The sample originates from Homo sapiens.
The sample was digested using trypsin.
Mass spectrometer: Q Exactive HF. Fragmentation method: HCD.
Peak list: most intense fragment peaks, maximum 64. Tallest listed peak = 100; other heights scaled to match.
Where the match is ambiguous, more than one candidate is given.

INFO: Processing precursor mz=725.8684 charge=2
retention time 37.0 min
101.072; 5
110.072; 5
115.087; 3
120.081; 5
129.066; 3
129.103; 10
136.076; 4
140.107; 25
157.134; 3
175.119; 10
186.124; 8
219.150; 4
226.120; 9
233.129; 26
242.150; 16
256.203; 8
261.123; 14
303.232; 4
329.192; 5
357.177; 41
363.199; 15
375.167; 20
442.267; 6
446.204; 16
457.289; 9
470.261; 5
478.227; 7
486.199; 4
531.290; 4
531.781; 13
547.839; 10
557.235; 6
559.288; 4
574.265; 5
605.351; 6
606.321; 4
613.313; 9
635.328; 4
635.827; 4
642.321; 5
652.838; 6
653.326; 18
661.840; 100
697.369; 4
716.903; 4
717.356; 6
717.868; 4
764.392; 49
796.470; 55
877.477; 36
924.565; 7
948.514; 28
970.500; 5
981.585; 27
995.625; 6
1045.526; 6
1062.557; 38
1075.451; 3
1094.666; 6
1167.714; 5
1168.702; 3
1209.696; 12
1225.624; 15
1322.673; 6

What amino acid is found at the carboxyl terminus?
Residue: arginine (R).

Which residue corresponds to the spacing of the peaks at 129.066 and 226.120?
It works out to 97.054, which fits proline (P) (residue mass 97.053).

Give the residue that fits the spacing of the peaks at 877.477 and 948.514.
The match is alanine (A): gap 71.037, residue mass 71.037.

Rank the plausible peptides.
GAPYNALTGKDSTR
How sure: confident

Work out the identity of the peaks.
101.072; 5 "a2"
110.072; 5 "none"
115.087; 3 "none"
120.081; 5 "none"
129.066; 3 "b2"
129.103; 10 "none"
136.076; 4 "immonium Y"
140.107; 25 "none"
157.134; 3 "none"
175.119; 10 "y1"
186.124; 8 "internal GK"
219.150; 4 "none"
226.120; 9 "b3"
233.129; 26 "internal PY-CO"
242.150; 16 "none"
256.203; 8 "none"
261.123; 14 "internal PY"
303.232; 4 "none"
329.192; 5 "none"
357.177; 41 "none"
363.199; 15 "y3"
375.167; 20 "internal PYN"
442.267; 6 "none"
446.204; 16 "internal APYN"
457.289; 9 "none"
470.261; 5 "none"
478.227; 7 "y4"
486.199; 4 "b5-NH3"
531.290; 4 "none"
531.781; 13 "y10++"
547.839; 10 "none"
557.235; 6 "b6-NH3"
559.288; 4 "internal PYNAL"
574.265; 5 "b6"
605.351; 6 "none"
606.321; 4 "y5"
613.313; 9 "y11++"
635.328; 4 "none"
635.827; 4 "none"
642.321; 5 "none"
652.838; 6 "y12-H2O++"
653.326; 18 "y12-NH3++"
661.840; 100 "y12++"
697.369; 4 "none"
716.903; 4 "none"
717.356; 6 "parent-NH3++"
717.868; 4 "none"
764.392; 49 "y7"
796.470; 55 "none"
877.477; 36 "y8"
924.565; 7 "none"
948.514; 28 "y9"
970.500; 5 "none"
981.585; 27 "none"
995.625; 6 "none"
1045.526; 6 "y10-NH3"
1062.557; 38 "y10"
1075.451; 3 "none"
1094.666; 6 "none"
1167.714; 5 "none"
1168.702; 3 "none"
1209.696; 12 "none"
1225.624; 15 "y11"
1322.673; 6 "y12"